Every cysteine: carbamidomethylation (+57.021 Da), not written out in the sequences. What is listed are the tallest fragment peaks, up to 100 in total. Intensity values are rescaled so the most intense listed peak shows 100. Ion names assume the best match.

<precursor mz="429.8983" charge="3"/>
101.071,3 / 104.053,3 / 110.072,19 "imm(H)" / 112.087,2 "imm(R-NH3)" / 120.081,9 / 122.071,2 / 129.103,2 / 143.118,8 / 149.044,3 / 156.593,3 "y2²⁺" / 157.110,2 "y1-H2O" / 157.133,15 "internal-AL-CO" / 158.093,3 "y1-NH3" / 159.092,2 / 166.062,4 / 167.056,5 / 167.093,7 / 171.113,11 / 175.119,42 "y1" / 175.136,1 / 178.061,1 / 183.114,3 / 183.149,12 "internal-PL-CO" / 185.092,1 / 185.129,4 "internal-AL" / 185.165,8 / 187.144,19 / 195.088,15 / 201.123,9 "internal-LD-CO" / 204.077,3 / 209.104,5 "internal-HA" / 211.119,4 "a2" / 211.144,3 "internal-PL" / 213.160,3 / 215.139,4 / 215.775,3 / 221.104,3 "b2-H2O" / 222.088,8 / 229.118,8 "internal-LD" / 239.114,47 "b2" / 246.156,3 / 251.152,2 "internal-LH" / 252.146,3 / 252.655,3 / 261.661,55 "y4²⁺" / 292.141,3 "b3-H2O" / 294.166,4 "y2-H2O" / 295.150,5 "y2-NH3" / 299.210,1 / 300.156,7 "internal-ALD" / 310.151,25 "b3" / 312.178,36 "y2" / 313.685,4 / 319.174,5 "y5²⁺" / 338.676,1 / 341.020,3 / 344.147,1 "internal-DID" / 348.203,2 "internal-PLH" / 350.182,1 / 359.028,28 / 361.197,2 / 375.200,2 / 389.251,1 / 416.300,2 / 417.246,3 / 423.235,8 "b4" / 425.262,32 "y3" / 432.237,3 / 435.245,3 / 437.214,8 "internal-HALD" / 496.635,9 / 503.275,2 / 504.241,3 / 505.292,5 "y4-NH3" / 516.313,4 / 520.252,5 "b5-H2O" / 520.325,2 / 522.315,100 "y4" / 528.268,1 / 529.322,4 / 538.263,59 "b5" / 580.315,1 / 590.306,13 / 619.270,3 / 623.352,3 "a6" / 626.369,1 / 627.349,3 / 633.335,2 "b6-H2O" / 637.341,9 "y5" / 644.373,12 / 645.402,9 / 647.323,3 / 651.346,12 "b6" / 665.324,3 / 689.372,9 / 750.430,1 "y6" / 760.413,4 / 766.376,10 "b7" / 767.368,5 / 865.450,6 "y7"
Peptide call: THALDIDPLHR
Estimated probability: 0.99
Mods: none | Chemical formula: C56H90N18O17 | Theoretical neutral mass: 1286.6731 Da | Precursor error: -0.0 ppm | Bond coverage: 9 of 10 | Species: Frankia alni | Precursor neutral mass: 1286.673 Da

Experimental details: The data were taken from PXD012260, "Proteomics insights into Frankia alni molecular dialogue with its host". Sample: Frankia alni ACN14a. Experimental condition: strain: ACN14a. Protease used: trypsin. MS instrument: Q Exactive.